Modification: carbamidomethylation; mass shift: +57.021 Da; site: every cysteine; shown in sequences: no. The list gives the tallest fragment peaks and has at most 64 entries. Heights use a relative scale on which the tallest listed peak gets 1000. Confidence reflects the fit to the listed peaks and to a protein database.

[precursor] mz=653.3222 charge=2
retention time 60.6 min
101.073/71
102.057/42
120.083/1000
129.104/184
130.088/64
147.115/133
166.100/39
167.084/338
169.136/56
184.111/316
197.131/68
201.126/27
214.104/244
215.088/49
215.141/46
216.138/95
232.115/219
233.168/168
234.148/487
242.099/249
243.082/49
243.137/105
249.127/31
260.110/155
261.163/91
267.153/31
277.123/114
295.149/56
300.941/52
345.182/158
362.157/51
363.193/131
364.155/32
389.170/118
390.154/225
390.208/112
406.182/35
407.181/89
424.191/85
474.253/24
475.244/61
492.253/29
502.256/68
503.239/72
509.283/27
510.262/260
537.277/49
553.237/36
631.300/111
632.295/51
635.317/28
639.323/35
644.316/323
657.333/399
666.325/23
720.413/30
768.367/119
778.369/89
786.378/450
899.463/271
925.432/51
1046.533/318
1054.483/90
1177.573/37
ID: QMFLEFFESK
Posterior probability: 99%
Molecular formula: C62H88N12O17S; Matched intensity: 83%; Bond coverage: 9 of 9; Protein match: Alanine--tRNA ligase (alaS, A0A1D2KAI1); Protein positions: 11-20; Species: Brochothrix thermosphacta; Precursor neutral mass: 1304.630 Da; Order not fixed by the main ion series: none
Identified fragments:
101.073 a1
102.057 immonium E
120.083 immonium F
129.104 y1-H2O
130.088 y1-NH3
147.115 y1
215.141 internal LE-CO
216.138 y2-H2O
232.115 a2
233.168 internal FL-CO
234.148 y2
242.099 b2-H2O
243.082 b2-NH3
243.137 internal LE
249.127 internal EF-CO
260.110 b2
261.163 internal FL
267.153 internal FF-CO
277.123 internal EF
295.149 internal FF
345.182 y3-H2O
363.193 y3
364.155 internal FES
389.170 b3-H2O
390.154 b3-NH3
390.208 internal FLE
406.182 internal EFF-H2O
407.181 b3
424.191 internal EFF
492.253 y4-H2O
502.256 b4-H2O
503.239 b4-NH3
510.262 y4
537.277 internal FLEF
553.237 internal EFFE
631.300 b5-H2O
639.323 y5-H2O
644.316 precursor-H2O++
657.333 y5
768.367 y6-H2O
778.369 b6-H2O
786.378 y6
899.463 y7
925.432 b7-H2O
1046.533 y8
1054.483 b8-H2O
1177.573 y9

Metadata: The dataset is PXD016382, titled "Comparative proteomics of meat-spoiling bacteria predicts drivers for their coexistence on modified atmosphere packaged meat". Sample details: material: bacterial cells; medium: meat simulation medium; time: exponential growth phase. The proteins were cleaved with trypsin. Fragmentation was carried out by HCD, with Q Exactive HF-X as the instrument.